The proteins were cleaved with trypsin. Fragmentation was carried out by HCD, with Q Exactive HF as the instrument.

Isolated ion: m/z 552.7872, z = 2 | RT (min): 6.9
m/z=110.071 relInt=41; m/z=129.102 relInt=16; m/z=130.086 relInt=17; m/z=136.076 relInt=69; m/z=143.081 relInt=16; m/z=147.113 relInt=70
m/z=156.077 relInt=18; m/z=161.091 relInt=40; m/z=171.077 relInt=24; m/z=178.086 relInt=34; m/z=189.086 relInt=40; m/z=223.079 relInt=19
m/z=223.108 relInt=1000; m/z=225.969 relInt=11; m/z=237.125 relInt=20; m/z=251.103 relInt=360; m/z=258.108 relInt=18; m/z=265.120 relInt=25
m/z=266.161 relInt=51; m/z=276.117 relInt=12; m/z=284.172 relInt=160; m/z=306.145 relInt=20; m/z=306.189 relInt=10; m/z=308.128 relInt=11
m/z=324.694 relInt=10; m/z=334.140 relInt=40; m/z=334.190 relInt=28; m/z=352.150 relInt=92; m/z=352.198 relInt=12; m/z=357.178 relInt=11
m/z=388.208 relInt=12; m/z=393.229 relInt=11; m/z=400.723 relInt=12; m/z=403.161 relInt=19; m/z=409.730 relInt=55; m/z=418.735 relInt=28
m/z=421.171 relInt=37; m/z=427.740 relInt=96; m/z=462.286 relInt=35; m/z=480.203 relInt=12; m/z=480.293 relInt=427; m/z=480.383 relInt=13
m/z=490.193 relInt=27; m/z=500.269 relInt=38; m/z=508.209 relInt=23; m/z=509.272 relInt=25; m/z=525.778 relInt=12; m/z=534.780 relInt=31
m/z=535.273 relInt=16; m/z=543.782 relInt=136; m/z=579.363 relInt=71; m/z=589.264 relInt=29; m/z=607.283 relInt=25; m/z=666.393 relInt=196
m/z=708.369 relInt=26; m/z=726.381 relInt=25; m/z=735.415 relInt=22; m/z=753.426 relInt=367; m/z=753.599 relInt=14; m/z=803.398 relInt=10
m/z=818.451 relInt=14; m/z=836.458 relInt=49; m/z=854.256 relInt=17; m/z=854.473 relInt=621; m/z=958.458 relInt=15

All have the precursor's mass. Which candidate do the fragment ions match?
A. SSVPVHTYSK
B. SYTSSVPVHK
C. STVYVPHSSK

Best fit: B
The b and y ions that match come to 4 for A, 12 for B and 4 for C.

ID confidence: 99%
Peak labels: 147.113 y1+ +K | 284.172 y2+ +H | 480.293 y4+ +PV | 579.363 y5+ +V | 666.393 y6+ +S | 753.426 y7+ +S | 854.473 y8+ +T | 427.740 y8++ | 509.272 y9++ +Y | 251.103 b2+ +SY | 352.150 b3+ +T | 958.458 b9+ | 129.102 y1-H2O+ | 130.086 y1-NH3+ | 266.161 y2-H2O+ | 324.694 y6-H2O++ | 735.415 y7-H2O+ | 836.458 y8-H2O+ | 418.735 y8-H2O++ | 500.269 y9-H2O++ | 334.140 b3-H2O+ | 421.171 b4-H2O+ | 803.398 b8-H2O+ | 223.108 a2+ | 543.782 p-H2O++ | 161.091 int. TS-CO | 171.077 int. TS-H2O | 189.086 int. TS | 237.125 int. YT-CO | 258.108 int. TSS-H2O | 265.120 int. YT | 276.117 int. TSS | 334.190 int. PVH | 110.071 immonium H | 136.076 immonium Y